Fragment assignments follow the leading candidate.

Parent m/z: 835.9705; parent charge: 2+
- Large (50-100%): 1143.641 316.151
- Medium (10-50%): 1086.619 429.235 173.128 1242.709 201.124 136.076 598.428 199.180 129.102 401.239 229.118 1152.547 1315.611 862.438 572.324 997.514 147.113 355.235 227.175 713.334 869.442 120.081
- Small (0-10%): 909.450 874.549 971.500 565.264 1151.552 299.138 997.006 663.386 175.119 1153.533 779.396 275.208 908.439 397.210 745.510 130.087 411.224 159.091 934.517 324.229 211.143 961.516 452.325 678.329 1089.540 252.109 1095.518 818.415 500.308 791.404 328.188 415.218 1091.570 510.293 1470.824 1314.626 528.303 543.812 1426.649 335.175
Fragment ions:
y1: 147.113
y2: 275.208
y5: 598.428
y9: 1086.619
y9 2+: 543.812
y10: 1143.641
y10 2+: 572.324
y11: 1242.709
y13: 1470.824
b2: 201.124
b3: 316.151
b4: 429.235
b5: 528.303
y1-H2O: 129.102
y1-NH3: 130.087
b4-H2O: 411.224
b5-H2O: 510.293
b8-H2O: 779.396
b9-H2O: 908.439
b11-H2O: 1152.547
a2: 173.128
a4: 401.239
a5: 500.308
int LL-CO: 199.180
int PL: 211.143
int LL: 227.175
int ID: 229.118
int PLL: 324.229
int DLV: 328.188
int PLLK: 452.325
imm F: 120.081
b9-H2O 13C: 909.450
Ranked matches:
* SIDLVGPDEFPLLKK	confident
Modified residues: none
Mass error: -1.6 ppm
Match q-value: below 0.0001
Stretches of unproven order: S1-I2, P7-F10, P11-L13

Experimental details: The biological material was derived from Maribacter sp. MAR_2009_72. Digest: trypsin. MS/MS on Q Exactive HF, fragmentation by HCD.